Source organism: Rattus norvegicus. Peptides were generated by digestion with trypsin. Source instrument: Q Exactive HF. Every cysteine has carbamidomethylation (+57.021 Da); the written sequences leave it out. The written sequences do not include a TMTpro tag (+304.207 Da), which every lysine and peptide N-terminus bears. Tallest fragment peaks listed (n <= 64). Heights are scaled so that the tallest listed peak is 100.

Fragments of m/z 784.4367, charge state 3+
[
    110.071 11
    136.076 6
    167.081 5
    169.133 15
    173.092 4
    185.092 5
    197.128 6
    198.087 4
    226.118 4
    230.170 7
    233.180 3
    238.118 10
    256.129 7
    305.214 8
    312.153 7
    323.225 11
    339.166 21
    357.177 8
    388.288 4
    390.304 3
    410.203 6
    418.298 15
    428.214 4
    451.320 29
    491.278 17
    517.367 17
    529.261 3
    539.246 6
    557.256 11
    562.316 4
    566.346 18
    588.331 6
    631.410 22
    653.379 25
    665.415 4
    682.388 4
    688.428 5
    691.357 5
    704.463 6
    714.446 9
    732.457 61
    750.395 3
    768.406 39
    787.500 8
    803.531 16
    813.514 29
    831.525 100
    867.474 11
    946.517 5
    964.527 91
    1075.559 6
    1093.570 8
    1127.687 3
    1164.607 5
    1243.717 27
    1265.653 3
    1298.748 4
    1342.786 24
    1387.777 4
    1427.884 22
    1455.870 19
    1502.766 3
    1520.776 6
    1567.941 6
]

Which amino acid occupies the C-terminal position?
Lysine, i.e. K.

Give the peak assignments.
167.081 PS-H2O internal, 169.133 VP-CO internal, 173.092 AT internal, 185.092 PS internal, 197.128 VP internal, 238.118 PSA-H2O internal, 256.129 PSA internal, 305.214 tag ion, 312.153 PVD internal, 357.177 PSAT internal, 390.304 a_1, 418.298 b_1, 428.214 PSATA internal, 451.320 y_1, 517.367 b_2, 557.256 PSATAE internal, 566.346 y_2, 631.410 b_3, 653.379 y_3, 704.463 a_4, 714.446 b_4-H2O, 732.457 b_4, 750.395 y_4-H2O, 768.406 y_4, 803.531 a_5, 813.514 b_5-H2O, 831.525 b_5, 867.474 y_5, 946.517 y_6-H2O, 964.527 y_6, 1075.559 y_7-H2O, 1093.570 y_7, 1164.607 y_8, 1265.653 y_9, 1387.777 b_11, 1502.766 y_12-H2O, 1520.776 y_12

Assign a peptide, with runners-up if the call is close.
LVNTVPSATAEPVDSDK
Assignment confidence: high

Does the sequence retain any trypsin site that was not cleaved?
Missed cleavages: none.

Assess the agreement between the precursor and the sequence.
Calculation gives m/z 784.4365, hence an error of +0.2 ppm.

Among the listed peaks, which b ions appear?
b1, b2, b3, b4, b5 and b11.

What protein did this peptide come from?
cysteine--tRNA ligase (Cars2, A0A8I5ZXZ9), residues 266 to 282; the same sequence is also encoded elsewhere (other genes: 1).